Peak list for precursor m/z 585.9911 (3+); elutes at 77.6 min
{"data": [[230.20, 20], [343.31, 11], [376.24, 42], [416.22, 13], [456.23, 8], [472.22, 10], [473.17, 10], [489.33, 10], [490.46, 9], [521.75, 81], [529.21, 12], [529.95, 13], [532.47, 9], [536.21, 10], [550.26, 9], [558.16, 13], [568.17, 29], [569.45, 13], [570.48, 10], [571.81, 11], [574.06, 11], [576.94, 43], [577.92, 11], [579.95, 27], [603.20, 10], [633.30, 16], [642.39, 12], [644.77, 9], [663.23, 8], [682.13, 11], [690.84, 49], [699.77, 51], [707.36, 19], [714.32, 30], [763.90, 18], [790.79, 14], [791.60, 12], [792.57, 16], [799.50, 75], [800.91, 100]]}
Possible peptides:
1. [+229.1629]-LIEEVMIGEDK[+229.1629] with a sodium ion in place of a proton (+21.982 Da) (unlocalised) (probable)
Measured neutral mass: 1754.951 Da
Fragment ions: {"521.75": "y7 2+", "690.84": "b10 2+", "376.24": "y1", "714.32": "b4", "707.36": "y10 2+", "633.30": "b9 2+", "558.16": "b8 2+", "529.21": "b7 2+", "642.39": "y3", "343.31": "b1", "473.17": "b6 2+ or y2-H2O", "472.22": "y6 2+", "456.23": "b2"}

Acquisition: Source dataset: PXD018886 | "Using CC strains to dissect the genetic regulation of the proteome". The sample was prepared from Mus musculus. Liver lysed in urea/EPPS, reduced, alkylated, Lys-C/trypsin digested, TMT11plex labelled with pooled reference channel, basic pH reversed-phase fractionation (12 of 24 fractions), nanoLC on Accucore C18, Orbitrap Fusion Lumos SPS-MS3. Sample details: material: liver; strain: Collaborative Cross inbred strains (mixed); mixed: 10 Collaborative Cross mice of both sexes plus pooled reference channel. Cleaved with trypsin. Acquisition: CID on Orbitrap Fusion Lumos. Low-resolution MS/MS; allow 0.5 m/z on fragment masses.